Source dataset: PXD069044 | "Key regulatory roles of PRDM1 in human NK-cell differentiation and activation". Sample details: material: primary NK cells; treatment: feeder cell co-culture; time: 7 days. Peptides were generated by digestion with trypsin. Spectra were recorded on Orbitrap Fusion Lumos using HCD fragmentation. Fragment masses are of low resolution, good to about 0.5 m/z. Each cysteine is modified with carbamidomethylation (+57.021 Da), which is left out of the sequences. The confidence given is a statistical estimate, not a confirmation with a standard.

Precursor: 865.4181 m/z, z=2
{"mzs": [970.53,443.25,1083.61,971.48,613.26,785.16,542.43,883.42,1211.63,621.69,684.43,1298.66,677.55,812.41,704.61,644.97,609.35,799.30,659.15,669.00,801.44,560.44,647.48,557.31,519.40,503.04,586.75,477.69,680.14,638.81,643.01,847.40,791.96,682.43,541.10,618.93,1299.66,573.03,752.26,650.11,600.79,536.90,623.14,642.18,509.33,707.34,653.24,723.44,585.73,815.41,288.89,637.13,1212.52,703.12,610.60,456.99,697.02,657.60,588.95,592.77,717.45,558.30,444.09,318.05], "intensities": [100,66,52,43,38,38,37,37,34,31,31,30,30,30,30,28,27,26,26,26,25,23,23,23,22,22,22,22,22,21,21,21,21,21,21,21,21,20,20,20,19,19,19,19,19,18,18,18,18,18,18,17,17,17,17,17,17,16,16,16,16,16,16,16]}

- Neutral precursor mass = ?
  Computed: 1728.822 Da. Method: (m/z − 1.00728) × 2.

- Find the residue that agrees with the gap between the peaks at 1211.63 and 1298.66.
  The step is 87.03; serine (S) has residue mass 87.03 and matches it.

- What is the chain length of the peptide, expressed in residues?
  Length: 19 residues.

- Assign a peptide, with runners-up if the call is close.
  MGENSGALSAQAAVGPGGR
Assignment confidence: firm, 99%

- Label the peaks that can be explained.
  318.05,b3
443.25,y5
444.09,y5 iso1
542.43,y6 or y12^2
613.26,y7
650.11,y15^2
684.43,y8
812.41,y9
847.40,b9
883.42,y10
970.53,y11
971.48,y11 iso1
1083.61,y12
1211.63,y14
1212.52,y14 iso1
1298.66,y15
1299.66,y15 iso1

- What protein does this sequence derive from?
  Runt-related transcription factor 3 (RUNX3, Q13761), residues 29 to 47.